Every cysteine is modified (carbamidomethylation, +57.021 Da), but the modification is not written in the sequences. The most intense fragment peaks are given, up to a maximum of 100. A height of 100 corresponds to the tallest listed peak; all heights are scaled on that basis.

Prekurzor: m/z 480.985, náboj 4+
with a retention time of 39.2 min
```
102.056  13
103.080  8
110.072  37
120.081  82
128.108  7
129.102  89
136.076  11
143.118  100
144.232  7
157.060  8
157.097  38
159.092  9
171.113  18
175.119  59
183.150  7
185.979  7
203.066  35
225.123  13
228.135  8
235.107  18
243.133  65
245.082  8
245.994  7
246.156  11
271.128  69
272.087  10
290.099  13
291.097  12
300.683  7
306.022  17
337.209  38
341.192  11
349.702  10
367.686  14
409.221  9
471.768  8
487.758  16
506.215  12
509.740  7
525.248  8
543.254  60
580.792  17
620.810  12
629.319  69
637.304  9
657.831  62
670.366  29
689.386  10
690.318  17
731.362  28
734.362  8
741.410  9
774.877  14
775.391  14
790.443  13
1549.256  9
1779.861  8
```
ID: AVSDSFGPGEWDDRKVR
Assignment confidence: 99%
Molecular formula: C83H125N25O28 | Share of listed intensity explained: 43% | Bond coverage: 9 of 16 | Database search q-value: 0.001 | Protein match: Protein lifeguard 3 (TMBIM1, Q969X1) | Position in protein: 79-95 | Protein's organism: Homo sapiens
Labelled peaks:
102.056 immonium E
120.081 immonium F
143.118 a2
159.092 immonium W
171.113 b2
175.119 y1
272.087 internal-SDS-H2O
290.099 internal-SDS
337.209 y5++
487.758 y7++
580.792 y9++
620.810 y10-NH3++
629.319 y10++
657.831 y11++
731.362 y12++
774.877 y13++

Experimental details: Taxonomy: Homo sapiens. The sample: run type: fraction series; material: kidney cortex biopsy, pooled; fraction: gel slice 17. Protease: trypsin. Measured on Q Exactive HF.